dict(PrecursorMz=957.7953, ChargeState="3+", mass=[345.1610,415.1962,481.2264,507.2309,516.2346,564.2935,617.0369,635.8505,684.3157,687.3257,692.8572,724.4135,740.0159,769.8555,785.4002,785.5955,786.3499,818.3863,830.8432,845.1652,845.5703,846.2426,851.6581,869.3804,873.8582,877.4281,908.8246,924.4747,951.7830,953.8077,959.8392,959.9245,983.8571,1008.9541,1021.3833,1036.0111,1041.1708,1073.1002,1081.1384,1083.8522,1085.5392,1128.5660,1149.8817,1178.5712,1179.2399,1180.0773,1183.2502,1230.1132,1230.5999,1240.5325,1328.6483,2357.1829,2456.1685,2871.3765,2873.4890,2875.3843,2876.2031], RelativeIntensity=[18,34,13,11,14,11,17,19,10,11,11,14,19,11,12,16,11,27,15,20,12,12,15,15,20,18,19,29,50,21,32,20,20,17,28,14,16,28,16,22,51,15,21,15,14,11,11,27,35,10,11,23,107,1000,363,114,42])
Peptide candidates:
* SGAQATWTEVSWPHEK(hib)VDGALC(cam)LDK [very low]
* SGAQATWTEVSWPHEKVDGALC(cam)LDK(hib) [very low]
Precursor neutral mass: 2870.364 Da
Annotated peaks, taking the likeliest candidate: 877.4281 -> y_14++, 1085.5392 -> y_18++, 1178.5712 -> y_19++, 1328.6483 -> y_22++, 415.1962 -> b_5+, 516.2346 -> b_6+, 769.8555 -> b_14++, 684.3157 -> b_7-H2O+, 786.3499 -> b_8-NH3+, 951.7830 -> precursor-H2O+++, 2871.3765 -> precursor+

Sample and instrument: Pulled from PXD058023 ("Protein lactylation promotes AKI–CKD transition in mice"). Source species: Mus musculus. Sample details: material: kidney. The peptides result from digestion with trypsin. Acquired on timsTOF Pro. Fragment peaks have been charge-reduced to 1+ wherever their charge could be determined.